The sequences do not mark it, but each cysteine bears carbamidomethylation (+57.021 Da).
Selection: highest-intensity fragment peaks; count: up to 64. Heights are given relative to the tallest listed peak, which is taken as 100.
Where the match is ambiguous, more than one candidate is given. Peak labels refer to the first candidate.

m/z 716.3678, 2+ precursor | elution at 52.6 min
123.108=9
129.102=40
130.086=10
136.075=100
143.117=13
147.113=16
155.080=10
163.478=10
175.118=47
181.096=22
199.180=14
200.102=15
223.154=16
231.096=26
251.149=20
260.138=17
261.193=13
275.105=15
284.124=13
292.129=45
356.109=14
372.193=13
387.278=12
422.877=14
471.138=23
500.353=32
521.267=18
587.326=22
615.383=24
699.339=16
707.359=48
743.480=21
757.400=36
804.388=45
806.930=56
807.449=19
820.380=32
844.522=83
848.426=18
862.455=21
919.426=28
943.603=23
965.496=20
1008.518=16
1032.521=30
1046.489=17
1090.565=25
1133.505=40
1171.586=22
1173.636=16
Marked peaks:
  175.118 y1 +R
  387.278 y3 +VL
  500.353 y4 +I
  615.383 y5 +D
  743.480 y6 +K
  844.522 y7 +T
  943.603 y8 +V
  1173.636 y10 +DD
  587.326 y10++
  356.109 b3-H2O
  471.138 b4-H2O
  231.096 a2
  707.359 precursor-H2O++
Candidate: EEDDVTKDIVLR (prob. 0.99)
Modified residues: none | Mass error: -3.0 ppm | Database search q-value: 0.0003 | From protein: Wolframin (WFS1, O76024) | Neutral mass: 1430.721 Da

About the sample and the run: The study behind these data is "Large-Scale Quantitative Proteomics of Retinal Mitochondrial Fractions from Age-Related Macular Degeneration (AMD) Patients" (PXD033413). The sample was taken from Homo sapiens. Protein cleavage by trypsin. Run on Orbitrap Fusion Lumos.